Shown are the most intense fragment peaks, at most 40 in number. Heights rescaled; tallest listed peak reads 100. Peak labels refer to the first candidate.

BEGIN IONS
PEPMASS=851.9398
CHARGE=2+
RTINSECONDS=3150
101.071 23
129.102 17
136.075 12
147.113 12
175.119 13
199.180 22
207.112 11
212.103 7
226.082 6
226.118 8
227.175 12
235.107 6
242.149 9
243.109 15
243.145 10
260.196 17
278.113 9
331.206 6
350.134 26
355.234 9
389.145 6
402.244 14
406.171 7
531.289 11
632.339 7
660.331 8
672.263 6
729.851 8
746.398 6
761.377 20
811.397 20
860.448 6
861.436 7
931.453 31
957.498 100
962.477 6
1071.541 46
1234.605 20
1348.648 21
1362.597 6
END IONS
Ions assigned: 101.071 imm Q, 136.075 imm Y, 175.119 y1, 199.180 a2, 212.103 internal-NP, 227.175 b2, 242.149 internal-LQ, 243.109 internal-QN, 278.113 internal-NY, 331.206 y3, 355.234 b3, 402.244 y4, 406.171 internal-QNY, 531.289 y5, 632.339 b5, 660.331 y6, 729.851 y13-H2O²⁺, 761.377 y7, 860.448 y8, 957.498 y9, 1071.541 y10, 1234.605 y11, 1348.648 y12
Proposed peptide: LLQNYNPVTEEAGVR [firm, 99%]
Modified residues: none | Calculated mass: 1701.8686 Da | Precursor mass error: -2.1 ppm | Bond coverage: 12 of 14 | Neutral mass: 1701.865 Da

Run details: Source organism: Drosophila melanogaster. Cleaved with trypsin. These are HCD spectra acquired on Q Exactive.